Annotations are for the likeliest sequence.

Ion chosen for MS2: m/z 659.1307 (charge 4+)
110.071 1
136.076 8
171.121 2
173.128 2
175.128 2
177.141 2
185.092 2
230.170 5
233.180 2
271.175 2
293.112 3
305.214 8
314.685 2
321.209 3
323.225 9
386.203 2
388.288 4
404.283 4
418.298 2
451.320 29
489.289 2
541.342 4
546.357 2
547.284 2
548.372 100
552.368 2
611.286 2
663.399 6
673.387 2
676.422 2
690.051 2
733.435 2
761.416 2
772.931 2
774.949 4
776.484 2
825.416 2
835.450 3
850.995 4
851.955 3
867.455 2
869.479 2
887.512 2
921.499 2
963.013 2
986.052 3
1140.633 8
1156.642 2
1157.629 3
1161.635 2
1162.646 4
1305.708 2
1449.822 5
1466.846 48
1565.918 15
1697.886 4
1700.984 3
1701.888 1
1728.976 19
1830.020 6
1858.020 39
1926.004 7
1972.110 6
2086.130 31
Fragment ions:
y1: 451.320
y2: 548.372
y3: 663.399
y4: 776.484
b7: 1466.846
b8: 1565.918
b9: 1728.976
b10: 1858.020
b11^2+: 986.052
b12: 2086.130
y5-H2O: 887.512
b7-NH3: 1449.822
b8-NH3^2+: 774.949
a9: 1700.984
a10: 1830.020
internal YE: 293.112
Y immonium: 136.076
cleaved tag: 305.214
Likeliest peptide: (+304.21)-ERK(+304.21)ESLDVYELDPK(+304.21), probability 0.99
PTMs: a TMTpro tag on the N-terminus, a TMTpro tag on K3 and a TMTpro tag on K14
Formula: C99[13C]21H196N22[15N]6O36
Calculated mass: 2632.4894 Da
Precursor mass error: +1.6 ppm
Protein's organism: Mus musculus
Neutral mass: 2632.494 Da

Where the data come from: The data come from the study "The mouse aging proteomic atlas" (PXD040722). The sample is from Mus musculus. The sample: strain: C57BL/6J; genotype: wild type; mixed in run: ages 6, 15, 24 and 30 months. The proteins had been digested by trypsin. MS/MS acquired on Orbitrap Fusion Lumos.